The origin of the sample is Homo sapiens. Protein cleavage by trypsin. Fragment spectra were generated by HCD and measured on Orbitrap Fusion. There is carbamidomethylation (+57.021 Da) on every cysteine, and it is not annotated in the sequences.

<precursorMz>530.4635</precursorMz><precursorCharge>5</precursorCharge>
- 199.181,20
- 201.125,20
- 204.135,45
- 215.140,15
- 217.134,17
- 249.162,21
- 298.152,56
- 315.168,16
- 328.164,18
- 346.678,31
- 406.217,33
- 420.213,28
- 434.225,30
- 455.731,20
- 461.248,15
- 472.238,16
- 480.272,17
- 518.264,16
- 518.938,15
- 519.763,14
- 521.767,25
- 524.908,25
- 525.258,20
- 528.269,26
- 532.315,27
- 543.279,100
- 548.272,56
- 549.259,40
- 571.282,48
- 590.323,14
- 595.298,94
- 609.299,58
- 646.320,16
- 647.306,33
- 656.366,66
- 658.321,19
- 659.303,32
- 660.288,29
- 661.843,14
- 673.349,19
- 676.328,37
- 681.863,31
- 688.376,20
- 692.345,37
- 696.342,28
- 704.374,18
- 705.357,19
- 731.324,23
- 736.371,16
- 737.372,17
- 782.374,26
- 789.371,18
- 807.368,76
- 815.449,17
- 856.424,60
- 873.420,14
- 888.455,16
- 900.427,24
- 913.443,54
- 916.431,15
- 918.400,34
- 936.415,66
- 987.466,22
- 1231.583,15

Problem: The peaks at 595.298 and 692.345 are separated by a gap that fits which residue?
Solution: That is a gap of 97.047, so it matches proline (P) (residue mass 97.053).

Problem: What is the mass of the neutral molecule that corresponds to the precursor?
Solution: Take the m/z, subtract 1.00728, multiply what remains by 5, and you get 2647.281 Da.

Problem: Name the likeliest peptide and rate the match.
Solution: RVSHDPFAQQRPYENFQNTEGK
Estimated confidence: secure, 99%

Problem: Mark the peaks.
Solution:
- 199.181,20 ?
- 201.125,20 ?
- 204.135,45 y2
- 215.140,15 ?
- 217.134,17 ?
- 249.162,21 ?
- 298.152,56 b5^2+
- 315.168,16 y3-18
- 328.164,18 int. AQQ
- 346.678,31 b6^2+
- 406.217,33 ?
- 420.213,28 b7^2+
- 434.225,30 y4
- 455.731,20 b8^2+
- 461.248,15 ?
- 472.238,16 ?
- 480.272,17 b4
- 518.264,16 ?
- 518.938,15 ?
- 519.763,14 b9^2+
- 521.767,25 ?
- 524.908,25 ?
- 525.258,20 ?
- 528.269,26 b13^3+
- 532.315,27 ?
- 543.279,100 ?
- 548.272,56 y5
- 549.259,40 ?
- 571.282,48 b14^3+
- 590.323,14 ?
- 595.298,94 b5
- 609.299,58 b15^3+
- 646.320,16 ?
- 647.306,33 ?
- 656.366,66 ?
- 658.321,19 b16^3+
- 659.303,32 y6-17
- 660.288,29 ?
- 661.843,14 b11^2+
- 673.349,19 ?
- 676.328,37 y6
- 681.863,31 ?
- 688.376,20 ?
- 692.345,37 b6
- 696.342,28 ?
- 704.374,18 ?
- 705.357,19 ?
- 731.324,23 ?
- 736.371,16 ?
- 737.372,17 ?
- 782.374,26 ?
- 789.371,18 ?
- 807.368,76 ?
- 815.449,17 ?
- 856.424,60 b14^2+
- 873.420,14 ?
- 888.455,16 ?
- 900.427,24 ?
- 913.443,54 b15^2+
- 916.431,15 ?
- 918.400,34 ?
- 936.415,66 ?
- 987.466,22 ?
- 1231.583,15 ?
Apparently also in the isolation window: KLDDAIEDCTNAVK/3 at m/z 531.26, with y5 532.315, b5 543.279, b6 656.366, y7 807.368, y8 936.415